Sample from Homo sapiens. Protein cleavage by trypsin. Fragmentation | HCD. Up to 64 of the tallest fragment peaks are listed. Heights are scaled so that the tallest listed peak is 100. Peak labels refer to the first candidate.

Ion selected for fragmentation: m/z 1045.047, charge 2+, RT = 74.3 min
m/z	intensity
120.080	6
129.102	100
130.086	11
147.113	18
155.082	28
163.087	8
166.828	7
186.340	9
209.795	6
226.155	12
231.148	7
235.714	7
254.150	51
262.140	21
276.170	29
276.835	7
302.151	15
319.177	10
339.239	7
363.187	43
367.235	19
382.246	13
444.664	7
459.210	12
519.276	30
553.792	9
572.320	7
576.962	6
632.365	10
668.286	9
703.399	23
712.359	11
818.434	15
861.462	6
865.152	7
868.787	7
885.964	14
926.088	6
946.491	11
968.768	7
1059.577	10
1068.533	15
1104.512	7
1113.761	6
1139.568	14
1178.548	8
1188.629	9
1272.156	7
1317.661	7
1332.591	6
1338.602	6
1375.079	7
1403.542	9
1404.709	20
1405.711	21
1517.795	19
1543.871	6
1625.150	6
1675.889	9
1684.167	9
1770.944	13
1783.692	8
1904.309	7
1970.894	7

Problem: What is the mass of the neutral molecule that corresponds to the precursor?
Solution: Mass (neutral) 2088.079 Da, computed as (m/z − 1.00728) × 2.

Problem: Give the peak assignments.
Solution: 147.113: y1, 262.140: y2, 363.187: y3, 519.276: y5, 632.365: y6, 703.399: y7, 818.434: y8, 946.491: y9, 1059.577: y10, 1188.629: y11, 1317.661: y12, 1404.709: y13, 1517.795: y14, 1770.944: y17, 885.964: y17++, 319.177: b2, 572.320: b5, 129.102: y1-H2O, 130.086: y1-NH3, 302.151: b2-NH3, 163.087: a1, 254.150: int PGV, 367.235: int PGVI, 382.246: int KPGV, 459.210: int ISEE, 120.080: imm(F), 1405.711: y13 13C

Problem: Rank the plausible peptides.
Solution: [Carbamyl]-FKPGVISEELQDALGVTDK - secure, 99%